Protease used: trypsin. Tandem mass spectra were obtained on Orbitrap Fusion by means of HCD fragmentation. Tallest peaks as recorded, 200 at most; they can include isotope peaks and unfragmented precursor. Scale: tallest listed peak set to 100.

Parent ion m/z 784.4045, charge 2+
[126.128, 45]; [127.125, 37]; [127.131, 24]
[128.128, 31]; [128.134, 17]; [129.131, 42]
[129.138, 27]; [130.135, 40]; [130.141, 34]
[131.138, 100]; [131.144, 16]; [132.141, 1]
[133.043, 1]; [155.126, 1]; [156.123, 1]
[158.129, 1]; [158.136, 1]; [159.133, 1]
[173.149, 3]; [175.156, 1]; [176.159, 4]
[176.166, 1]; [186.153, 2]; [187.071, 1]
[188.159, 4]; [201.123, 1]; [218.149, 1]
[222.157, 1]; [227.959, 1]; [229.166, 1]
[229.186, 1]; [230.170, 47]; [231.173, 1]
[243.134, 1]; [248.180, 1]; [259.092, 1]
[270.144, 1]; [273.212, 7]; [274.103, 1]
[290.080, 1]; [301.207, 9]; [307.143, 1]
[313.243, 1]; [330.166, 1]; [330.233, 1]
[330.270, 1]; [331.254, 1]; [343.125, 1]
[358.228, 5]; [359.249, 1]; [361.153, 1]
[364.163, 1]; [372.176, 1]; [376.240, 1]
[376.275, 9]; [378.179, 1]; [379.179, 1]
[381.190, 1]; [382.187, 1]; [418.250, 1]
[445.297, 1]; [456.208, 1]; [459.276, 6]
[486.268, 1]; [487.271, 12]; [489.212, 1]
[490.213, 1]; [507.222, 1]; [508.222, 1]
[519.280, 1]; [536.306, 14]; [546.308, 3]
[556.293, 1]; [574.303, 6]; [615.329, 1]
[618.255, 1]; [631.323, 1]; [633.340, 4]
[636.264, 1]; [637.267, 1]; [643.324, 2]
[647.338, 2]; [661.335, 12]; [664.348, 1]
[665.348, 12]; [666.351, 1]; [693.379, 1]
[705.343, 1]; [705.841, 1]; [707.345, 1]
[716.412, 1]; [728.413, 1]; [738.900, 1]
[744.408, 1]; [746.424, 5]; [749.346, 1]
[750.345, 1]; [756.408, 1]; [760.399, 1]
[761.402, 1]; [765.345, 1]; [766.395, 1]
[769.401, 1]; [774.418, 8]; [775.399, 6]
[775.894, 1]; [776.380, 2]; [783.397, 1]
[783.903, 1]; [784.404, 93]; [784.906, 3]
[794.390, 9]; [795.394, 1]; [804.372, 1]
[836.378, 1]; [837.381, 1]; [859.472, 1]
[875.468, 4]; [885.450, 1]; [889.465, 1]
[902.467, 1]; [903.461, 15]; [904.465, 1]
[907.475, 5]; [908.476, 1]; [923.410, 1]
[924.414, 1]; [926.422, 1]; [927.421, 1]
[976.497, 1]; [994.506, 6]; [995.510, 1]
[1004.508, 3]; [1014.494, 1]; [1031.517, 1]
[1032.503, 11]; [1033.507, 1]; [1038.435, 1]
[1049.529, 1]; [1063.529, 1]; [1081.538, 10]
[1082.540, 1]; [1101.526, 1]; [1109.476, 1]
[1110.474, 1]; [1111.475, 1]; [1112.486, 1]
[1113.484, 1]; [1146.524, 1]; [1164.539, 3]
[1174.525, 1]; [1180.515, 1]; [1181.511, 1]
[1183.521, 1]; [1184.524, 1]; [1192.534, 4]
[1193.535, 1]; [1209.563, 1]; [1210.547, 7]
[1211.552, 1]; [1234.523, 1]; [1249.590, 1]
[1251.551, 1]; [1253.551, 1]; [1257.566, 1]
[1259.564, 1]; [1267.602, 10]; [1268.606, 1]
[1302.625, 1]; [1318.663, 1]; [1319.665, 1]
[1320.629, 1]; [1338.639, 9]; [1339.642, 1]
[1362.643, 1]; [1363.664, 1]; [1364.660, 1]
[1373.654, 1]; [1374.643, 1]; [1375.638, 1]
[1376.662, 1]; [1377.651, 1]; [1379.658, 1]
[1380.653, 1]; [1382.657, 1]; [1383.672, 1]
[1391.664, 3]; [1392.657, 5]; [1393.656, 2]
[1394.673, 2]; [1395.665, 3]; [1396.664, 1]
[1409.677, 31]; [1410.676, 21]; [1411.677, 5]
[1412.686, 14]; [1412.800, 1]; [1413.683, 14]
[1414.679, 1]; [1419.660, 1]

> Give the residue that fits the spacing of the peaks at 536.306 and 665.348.
Spacing 129.042 -> glutamate (E), residue mass 129.043.

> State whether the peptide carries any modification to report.
Yes, the peptide is modified: a TMT 6/10/11-plex tag on the N-terminus, carbamidomethylation on C9 and a TMT 6/10/11-plex tag on K10.

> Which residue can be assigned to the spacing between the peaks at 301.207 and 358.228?
The step is 57.021; glycine (G) has residue mass 57.021 and matches it.

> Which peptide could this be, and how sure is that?
#1 [TMT6plex]-AGESSLEEC[Carbamidomethyl]K[TMT6plex] | almost certain, 99%

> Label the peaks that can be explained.
376.275 (y1), 536.306 (y2), 665.348 (y3), 794.390 (y4), 907.475 (y5), 994.506 (y6), 1081.538 (y7), 1267.602 (y9), 301.207 (b1), 358.228 (b2), 487.271 (b3), 574.303 (b4), 661.335 (b5), 774.418 (b6), 903.461 (b7), 1032.503 (b8), 1192.534 (b9), 359.249 (y1-NH3), 519.280 (y2-NH3), 647.338 (y3-H2O), 776.380 (y4-H2O), 889.465 (y5-H2O), 976.497 (y6-H2O), 1063.529 (y7-H2O), 1249.590 (y9-H2O), 556.293 (b4-H2O), 643.324 (b5-H2O), 756.408 (b6-H2O), 885.450 (b7-H2O), 1014.494 (b8-H2O), 1174.525 (b9-H2O), 273.212 (a1), 330.233 (a2), 459.276 (a3), 546.308 (a4), 633.340 (a5), 746.424 (a6), 875.468 (a7), 1004.508 (a8), 1164.539 (a9), 775.399 (prec-H2O^2), 784.404 (prec^2), 187.071 (int(GE)), 201.123 (int(SL)), 243.134 (int(LE)), 259.092 (int(EE)), 274.103 (int(GES)), 290.080 (int(EC[Carbamidomethyl])), 330.166 (int(SLE)), 372.176 (int(LEE)), 133.043 (imm C(cam)), 230.170 (cleaved tag), 126.128 (reporter ion), 127.125 (reporter ion), 127.131 (reporter ion), 128.128 (reporter ion), 128.134 (reporter ion), 129.131 (reporter ion), 129.138 (reporter ion), 130.135 (reporter ion), 130.141 (reporter ion), 131.138 (reporter ion), 131.144 (reporter ion), 132.141 (reporter ion iso1), 231.173 (cleaved tag iso1), 666.351 (y3 iso1), 775.894 (prec-H2O^2 iso1), 784.906 (prec^2 iso1), 795.394 (y4 iso1), 904.465 (b7 iso1), 908.476 (y5 iso1), 995.510 (y6 iso1), 1033.507 (b8 iso1), 1082.540 (y7 iso1), 1193.535 (b9 iso1), 1268.606 (y9 iso1)

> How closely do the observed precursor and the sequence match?
From the calculated m/z, 784.4055, an error of -1.3 ppm follows.

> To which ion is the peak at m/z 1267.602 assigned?
Identity of m/z 1267.602: y9 - the last 9 residues (GESSLEECK), charge 1+.

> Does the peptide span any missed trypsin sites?
No, none.

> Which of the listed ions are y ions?
y1, y2, y3, y4, y5, y6, y7 and y9.